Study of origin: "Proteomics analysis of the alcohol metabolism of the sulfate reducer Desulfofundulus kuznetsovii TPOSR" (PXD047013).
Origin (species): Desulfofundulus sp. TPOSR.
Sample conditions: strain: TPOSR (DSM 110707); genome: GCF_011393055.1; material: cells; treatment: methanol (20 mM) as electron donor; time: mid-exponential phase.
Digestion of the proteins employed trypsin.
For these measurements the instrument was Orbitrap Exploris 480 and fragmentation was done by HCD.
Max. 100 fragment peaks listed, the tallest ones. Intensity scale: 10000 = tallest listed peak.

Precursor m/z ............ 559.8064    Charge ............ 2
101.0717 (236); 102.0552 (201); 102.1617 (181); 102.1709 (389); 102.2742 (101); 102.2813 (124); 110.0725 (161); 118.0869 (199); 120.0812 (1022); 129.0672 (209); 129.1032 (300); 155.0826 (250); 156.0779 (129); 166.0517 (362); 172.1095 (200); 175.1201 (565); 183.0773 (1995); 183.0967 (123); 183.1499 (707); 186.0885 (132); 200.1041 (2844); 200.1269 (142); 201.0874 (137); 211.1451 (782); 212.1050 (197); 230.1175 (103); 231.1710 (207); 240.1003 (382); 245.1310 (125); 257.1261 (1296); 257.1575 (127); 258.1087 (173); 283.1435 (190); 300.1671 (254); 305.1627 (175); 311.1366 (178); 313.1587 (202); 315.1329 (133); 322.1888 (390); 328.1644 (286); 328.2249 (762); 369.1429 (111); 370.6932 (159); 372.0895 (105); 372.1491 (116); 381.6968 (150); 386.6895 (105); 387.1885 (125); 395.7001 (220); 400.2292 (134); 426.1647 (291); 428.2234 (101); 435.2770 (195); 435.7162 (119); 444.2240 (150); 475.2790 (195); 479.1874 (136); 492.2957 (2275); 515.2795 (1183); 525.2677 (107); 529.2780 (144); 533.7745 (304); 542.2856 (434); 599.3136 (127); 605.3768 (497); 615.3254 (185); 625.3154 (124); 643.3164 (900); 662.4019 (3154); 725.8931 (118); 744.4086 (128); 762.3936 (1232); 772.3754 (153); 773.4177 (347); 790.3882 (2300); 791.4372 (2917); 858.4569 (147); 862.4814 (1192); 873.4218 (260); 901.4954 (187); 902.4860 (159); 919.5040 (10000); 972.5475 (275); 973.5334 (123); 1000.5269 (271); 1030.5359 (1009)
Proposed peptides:
- AQGAEGIGLFR 0.99
Mods: none
Chemical formula: C49H79N15O15
Precursor mass error: +9.1 ppm
Matched intensity: 62%
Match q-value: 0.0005
Source protein: Phosphoenolpyruvate-protein phosphotransferase (SAMN02745219_02478, A0A1M6J0X3)
Observed mass: 1117.598 Da
Stretches of unproven order: A1-Q2
Ions assigned:
101.0717: imm. Q
102.0552: imm. E
120.0812: imm. F
129.0672: GA internal
172.1095: a2
175.1201: y1
183.0773: b2-NH3
186.0885: QG internal
200.1041: b2
201.0874: AE internal
240.1003: b3-NH3
257.1261: b3
258.1087: GAE internal
300.1671: a4
305.1627: y2-NH3
311.1366: b4-NH3
315.1329: GAEG internal
322.1888: y2
328.1644: b4
435.2770: y3
492.2957: y4
515.2795: y10-H2O²⁺
605.3768: y5
662.4019: y6
862.4814: y8
901.4954: y9-H2O
902.4860: y9-NH3
919.5040: y9
1030.5359: y10-NH3